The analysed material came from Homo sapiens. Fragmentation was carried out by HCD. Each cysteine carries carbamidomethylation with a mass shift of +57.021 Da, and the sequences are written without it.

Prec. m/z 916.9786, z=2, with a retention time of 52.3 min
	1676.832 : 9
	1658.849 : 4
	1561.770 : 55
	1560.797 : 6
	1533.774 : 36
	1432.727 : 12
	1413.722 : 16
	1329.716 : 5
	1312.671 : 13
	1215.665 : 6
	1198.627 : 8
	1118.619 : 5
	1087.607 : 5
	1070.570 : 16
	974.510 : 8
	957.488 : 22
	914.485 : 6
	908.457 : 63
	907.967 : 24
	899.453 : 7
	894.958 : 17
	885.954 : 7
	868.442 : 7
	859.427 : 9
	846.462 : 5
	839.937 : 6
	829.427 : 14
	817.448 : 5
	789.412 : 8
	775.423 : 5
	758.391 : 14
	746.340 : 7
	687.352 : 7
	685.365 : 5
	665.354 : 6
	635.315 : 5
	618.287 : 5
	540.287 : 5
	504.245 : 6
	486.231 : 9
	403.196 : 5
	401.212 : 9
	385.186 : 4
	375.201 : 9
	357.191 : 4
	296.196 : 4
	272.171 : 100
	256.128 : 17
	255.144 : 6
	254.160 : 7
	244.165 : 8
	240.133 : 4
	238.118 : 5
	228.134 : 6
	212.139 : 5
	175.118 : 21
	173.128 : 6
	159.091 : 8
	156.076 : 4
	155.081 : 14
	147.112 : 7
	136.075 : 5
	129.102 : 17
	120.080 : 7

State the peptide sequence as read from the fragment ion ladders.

Precursor m/z = 916.9786, charge = 2+, neutral mass = 1831.943 Da.

Beginning at water plus a proton (19.018), read the y ions from the C-terminus:
y1 175.118: +156.100 = R
y2 272.171: +97.053 = P
y3 401.212: +129.041 = E
y? 775.423: +374.211 = an unread stretch
y? 846.462: +71.039 = A
y? 974.510: +128.048 = Q
y? 1087.607: +113.097 = L/I
y? 1215.665: +128.058 = Q
Subtracting the last y ion from MH+: 617.28 = an unread stretch

b series, N-terminal residue first, counted from a proton (1.007):
b2 155.081: +154.074 = a gap that fits G + P (order open)
b3 256.128: +101.047 = T
b4 403.196: +147.068 = F
b5 504.245: +101.049 = T
b6 618.287: +114.042 = N
b7 746.340: +128.053 = Q
b8 859.427: +113.087 = L/I
b? 1432.727: +573.300 = an unread stretch
b? 1561.770: +129.043 = E
From the final b ion to the full peptide (MH+, water subtracted): 253.17 = a gap that fits P + R (order open)

These steps get as far as <gap 154.074>TFTNQLQA<gap 374.211>EPR, leaving the gaps open. Mass does not tell L from I, so L stands for either.

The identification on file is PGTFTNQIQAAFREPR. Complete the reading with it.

PG accounts for the 154.074 gap (calc. 154.074).
AFR accounts for the 374.211 gap (calc. 374.207).
The peptide's calculated mass is 1831.933 Da.

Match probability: 99%
Peak assignments: y2 (272.171); parent-NH3(2+) (908.457); b14 (1561.770); a14 (1533.774); parent-H2O(2+) (907.967); y8-NH3 (957.488); y1 (175.118); b3 (256.128); y9-NH3 (1070.570); y12-NH3 (1413.722); b2 (155.081); y7-NH3 (829.427); y6-NH3 (758.391); y11-NH3 (1312.671); b13 (1432.727); b5-H2O (486.231); a4 (375.201); y3 (401.212); b8 (859.427); y10-NH3 (1198.627); y13(2+) (789.412); y8 (974.510); immonium F (120.080); b7 (746.340); y5-NH3 (687.352); y15(2+) (868.442); y2-H2O (254.160); y2-NH3 (255.144); a3 (228.134); y13-NH3 (1560.797); y11(2+) (665.354); b5 (504.245); y10 (1215.665); y14(2+) (839.937); b3-H2O (238.118); y6 (775.423); y9 (1087.607); b6 (618.287); y7 (846.462); b4 (403.196); y4-NH3 (540.287); b4-H2O (385.186)